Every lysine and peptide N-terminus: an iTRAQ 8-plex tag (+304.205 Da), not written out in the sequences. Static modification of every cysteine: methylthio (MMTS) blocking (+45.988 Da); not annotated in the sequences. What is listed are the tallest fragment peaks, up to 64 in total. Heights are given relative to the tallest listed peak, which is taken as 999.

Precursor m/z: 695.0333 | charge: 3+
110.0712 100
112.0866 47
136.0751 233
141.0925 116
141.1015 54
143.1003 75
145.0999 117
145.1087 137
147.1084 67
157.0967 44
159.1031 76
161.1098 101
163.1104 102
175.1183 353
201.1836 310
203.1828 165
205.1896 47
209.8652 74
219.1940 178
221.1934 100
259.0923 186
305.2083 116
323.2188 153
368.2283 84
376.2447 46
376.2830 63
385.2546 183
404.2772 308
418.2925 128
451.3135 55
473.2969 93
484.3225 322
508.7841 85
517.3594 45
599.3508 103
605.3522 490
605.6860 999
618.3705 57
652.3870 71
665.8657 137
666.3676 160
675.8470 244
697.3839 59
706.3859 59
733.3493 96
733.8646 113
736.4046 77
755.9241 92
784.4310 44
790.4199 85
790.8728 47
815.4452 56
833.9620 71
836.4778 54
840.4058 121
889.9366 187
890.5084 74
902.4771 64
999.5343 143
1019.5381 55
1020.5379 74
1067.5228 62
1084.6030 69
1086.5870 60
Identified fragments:
imm R-NH3: 112.0866
imm Y: 136.0751
y1: 175.1183
intact tag: 305.2083
y3-NH3: 368.2283
a1: 376.2830
y3: 385.2546
b1: 404.2772
y9^2: 508.7841
b3: 618.3705
y6-NH3: 652.3870
y12^2: 675.8470
y13^2: 733.3493
b5: 790.4199
y14^2: 790.8728
y7-NH3: 815.4452
y15^2: 840.4058
b14-NH3^2: 889.9366
y8-NH3: 902.4771
y9-NH3: 999.5343
b7: 1067.5228
Best match: VVDDGYNPSYGARPLR, 0.99
Formula: C85[13C]7H143N26[15N]O28; Calculated monoisotopic mass: 2082.0801 Da; Precursor mass error: -1.0 ppm; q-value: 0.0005; Order taken from the database: Y6-N7, P8-R13, P14-L15

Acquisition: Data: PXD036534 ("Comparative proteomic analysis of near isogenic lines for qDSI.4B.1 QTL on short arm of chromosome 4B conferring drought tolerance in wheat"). In terms of species, the sample is from Triticum aestivum. Near-isogenic wheat lines differing at the drought tolerance QTL qDSI.4B.1 on chromosome 4BS (tolerant versus susceptible isolines) were grown under well-watered or drought stress conditions, and flag leaves were sampled 7 days after anthesis. Leaf proteomes were compared by iTRAQ 8-plex labelling to find proteins behind the tolerance, with three biological replicates. Conditions of this sample: strain: near-isogenic line pair qDSI.4B.1-8; material: flag leaf; time: 7 days after anthesis; fraction: 8. Protease for the digest: trypsin. The experiment used Q Exactive HF as its mass spectrometer.